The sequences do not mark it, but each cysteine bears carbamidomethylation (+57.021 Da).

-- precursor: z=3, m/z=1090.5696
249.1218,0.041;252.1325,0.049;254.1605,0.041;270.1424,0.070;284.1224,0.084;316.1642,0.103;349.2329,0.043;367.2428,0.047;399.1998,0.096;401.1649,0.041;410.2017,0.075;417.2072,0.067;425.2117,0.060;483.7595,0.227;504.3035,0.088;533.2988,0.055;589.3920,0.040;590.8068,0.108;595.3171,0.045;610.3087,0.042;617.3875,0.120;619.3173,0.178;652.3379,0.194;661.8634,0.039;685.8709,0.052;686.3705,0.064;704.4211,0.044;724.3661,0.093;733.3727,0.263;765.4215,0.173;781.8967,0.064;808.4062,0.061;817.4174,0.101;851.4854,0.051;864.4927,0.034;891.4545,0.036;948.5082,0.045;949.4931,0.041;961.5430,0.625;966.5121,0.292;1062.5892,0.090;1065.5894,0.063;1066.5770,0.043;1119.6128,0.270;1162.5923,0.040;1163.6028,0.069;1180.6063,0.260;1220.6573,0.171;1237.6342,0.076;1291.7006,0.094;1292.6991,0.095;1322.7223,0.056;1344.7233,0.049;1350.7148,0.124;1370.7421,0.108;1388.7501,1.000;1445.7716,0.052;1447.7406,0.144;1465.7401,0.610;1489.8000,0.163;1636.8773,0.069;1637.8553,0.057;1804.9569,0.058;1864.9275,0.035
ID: RPIHLSFDVDGLDPAFTPATGTPVLGGLSYR
Confidence: very high
Chemical formula: C149H229N39O44 | Error: -0.3 ppm | Backbone bonds with an ion: 26 of 30 | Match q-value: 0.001 | Order not fixed by the main ion series: R1-P2, G27-L28, S29-R31
Peak identities: y3 425.2117, y5 595.3171, y6 652.3379, y7 765.4215, y8 864.4927, y9 961.5430, y10 1062.5892, y11 1119.6128, y12 1220.6573, y13 1291.7006, y14 1388.7501, y15 1489.8000, y16 1636.8773, y18 1804.9569, b2 254.1605, b3 367.2428, b4 504.3035, b5 617.3875, b6 704.4211, b7 851.4854, b8 966.5121, b8(2+) 483.7595, b9 1065.5894, b9(2+) 533.2988, b10 1180.6063, b10(2+) 590.8068, b11 1237.6342, b11(2+) 619.3173, b12 1350.7148, b13 1465.7401, b13(2+) 733.3727, b14(2+) 781.8967, b15(2+) 817.4174, y14-H2O 1370.7421, y14-H2O(2+) 685.8709, y14-NH3(2+) 686.3705, b3-H2O 349.2329, b8-H2O 948.5082, b8-NH3 949.4931, b10-H2O 1162.5923, b11-H2O(2+) 610.3087, b13-H2O 1447.7406, b13-H2O(2+) 724.3661, b15-H2O(2+) 808.4062, b17-NH3 1864.9275, a5 589.3920, a12 1322.7223, int FT 249.1218, int TPA-H2O 252.1325, int TPA 270.1424, int DPA 284.1224, int PAF 316.1642, int DGLD 401.1649, int PAFT 417.2072, b9 13C 1066.5770, y13 13C 1292.6991, y16 13C 1637.8553

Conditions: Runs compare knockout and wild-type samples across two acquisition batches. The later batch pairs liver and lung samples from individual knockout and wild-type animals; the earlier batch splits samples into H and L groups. The sample was digested using trypsin. Acquired with HCD fragmentation.